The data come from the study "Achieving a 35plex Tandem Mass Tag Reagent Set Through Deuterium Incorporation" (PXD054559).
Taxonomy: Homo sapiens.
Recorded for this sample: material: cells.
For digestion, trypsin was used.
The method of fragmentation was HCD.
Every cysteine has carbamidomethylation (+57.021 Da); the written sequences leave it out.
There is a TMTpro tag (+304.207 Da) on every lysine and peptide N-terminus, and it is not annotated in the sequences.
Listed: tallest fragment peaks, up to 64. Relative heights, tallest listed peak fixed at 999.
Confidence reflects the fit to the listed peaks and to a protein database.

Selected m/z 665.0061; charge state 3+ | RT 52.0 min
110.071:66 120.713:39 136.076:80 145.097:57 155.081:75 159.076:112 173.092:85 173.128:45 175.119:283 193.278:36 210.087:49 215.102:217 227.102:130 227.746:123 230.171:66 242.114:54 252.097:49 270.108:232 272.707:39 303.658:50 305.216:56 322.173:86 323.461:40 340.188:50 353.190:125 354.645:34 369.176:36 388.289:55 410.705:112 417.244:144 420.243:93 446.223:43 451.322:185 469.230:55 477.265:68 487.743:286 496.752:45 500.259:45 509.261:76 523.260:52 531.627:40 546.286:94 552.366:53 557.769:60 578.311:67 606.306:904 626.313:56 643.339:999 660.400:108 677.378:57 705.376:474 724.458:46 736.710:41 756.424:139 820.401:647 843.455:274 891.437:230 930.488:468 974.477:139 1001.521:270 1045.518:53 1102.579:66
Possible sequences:
- DGEVDATASSIPELER - 99%
PTMs: only the fixed ones | Calculated monoisotopic mass: 1991.9972 Da | Precursor mass error: -0.4 ppm | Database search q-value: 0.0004 | Protein match: Bromodomain adjacent to zinc finger domain protein 2A (BAZ2A, Q9UIF9) | Species: Homo sapiens | Neutral mass: 1991.996 Da | Stretches of unproven order: L14-E15
Fragment annotation: y1 = 175.119 | y3 = 417.244 | y4 = 546.286 | y5 = 643.339 | y5^2 = 322.173 | y6 = 756.424 | y7 = 843.455 | y8 = 930.488 | y9 = 1001.521 | y10 = 1102.579 | b1 = 420.243 | b2 = 477.265 | b3 = 606.306 | b4 = 705.376 | b5 = 820.401 | b6 = 891.437 | y5-NH3 = 626.313 | b7-H2O = 974.477 | b8-H2O = 1045.518 | a3 = 578.311 | a4 = 677.378 | AT-CO internal = 145.097 | AT-H2O internal = 155.081 | AS internal = 159.076 | AT internal = 173.092 | VD internal = 215.102 | PE internal = 227.102 | IPE internal = 340.188 | PELE internal = 469.230 | cleaved tag = 305.216